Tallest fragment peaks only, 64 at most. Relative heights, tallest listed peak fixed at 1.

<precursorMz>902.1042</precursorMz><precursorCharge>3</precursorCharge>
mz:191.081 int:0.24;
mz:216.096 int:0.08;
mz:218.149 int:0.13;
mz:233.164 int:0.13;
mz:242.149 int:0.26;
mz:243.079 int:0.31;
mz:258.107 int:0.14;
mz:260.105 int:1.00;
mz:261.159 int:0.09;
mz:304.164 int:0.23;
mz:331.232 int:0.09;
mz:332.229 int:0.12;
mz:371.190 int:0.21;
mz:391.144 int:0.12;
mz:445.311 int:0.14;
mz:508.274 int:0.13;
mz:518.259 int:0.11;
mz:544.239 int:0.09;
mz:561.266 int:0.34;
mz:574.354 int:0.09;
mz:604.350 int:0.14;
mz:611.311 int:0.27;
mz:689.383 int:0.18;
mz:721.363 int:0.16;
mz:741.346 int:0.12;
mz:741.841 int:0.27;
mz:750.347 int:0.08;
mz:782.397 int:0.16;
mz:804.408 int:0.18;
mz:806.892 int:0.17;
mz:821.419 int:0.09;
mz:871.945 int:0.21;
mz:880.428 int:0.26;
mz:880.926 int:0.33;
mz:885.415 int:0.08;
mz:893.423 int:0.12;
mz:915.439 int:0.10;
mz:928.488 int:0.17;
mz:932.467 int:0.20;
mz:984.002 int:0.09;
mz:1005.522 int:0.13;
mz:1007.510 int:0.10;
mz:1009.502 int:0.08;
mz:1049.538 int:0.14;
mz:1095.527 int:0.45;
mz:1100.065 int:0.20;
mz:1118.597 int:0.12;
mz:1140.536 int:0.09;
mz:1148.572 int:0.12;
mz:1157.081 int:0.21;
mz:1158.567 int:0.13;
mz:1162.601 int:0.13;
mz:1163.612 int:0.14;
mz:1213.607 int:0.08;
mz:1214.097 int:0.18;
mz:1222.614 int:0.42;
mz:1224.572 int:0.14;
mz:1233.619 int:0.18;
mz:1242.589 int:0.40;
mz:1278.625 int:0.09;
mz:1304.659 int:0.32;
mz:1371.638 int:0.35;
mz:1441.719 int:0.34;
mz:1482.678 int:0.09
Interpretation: MQMNTNQLTSIHADLC[Carbamidomethyl]QLC[Carbamidomethyl]LLAK at M+1 [90%]
PTMs: carbamidomethylation on C16 and carbamidomethylation on C19
Formula: C112H191N33O36S4
Theoretical neutral mass: 2702.3012 Da
Share of listed intensity explained: 44%
What each peak is: 216.096 is internal NT, 218.149 is y2, 242.149 is internal QL, 243.079 is b2-17, 260.105 is b2, 331.232 is y3, 391.144 is b3, 604.350 is y5, 721.363 is y12^2+, 821.419 is y14^2+, 871.945 is y15^2+, 928.488 is y16^2+, 984.002 is y17-17^2+, 1005.522 is y8, 1049.538 is y18^2+, 1100.065 is y19^2+, 1118.597 is y9, 1148.572 is y20-17^2+, 1157.081 is y20^2+, 1213.607 is y21-18^2+, 1214.097 is y21-17^2+, 1222.614 is y21^2+, 1233.619 is y10, 1304.659 is y11, 1441.719 is y12

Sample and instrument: Sample species: Homo sapiens. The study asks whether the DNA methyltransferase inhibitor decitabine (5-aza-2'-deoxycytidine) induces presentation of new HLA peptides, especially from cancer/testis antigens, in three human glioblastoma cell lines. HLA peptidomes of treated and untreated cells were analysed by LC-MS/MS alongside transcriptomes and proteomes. Sample conditions: material: glioblastoma cell line cells. Fragmentation = HCD.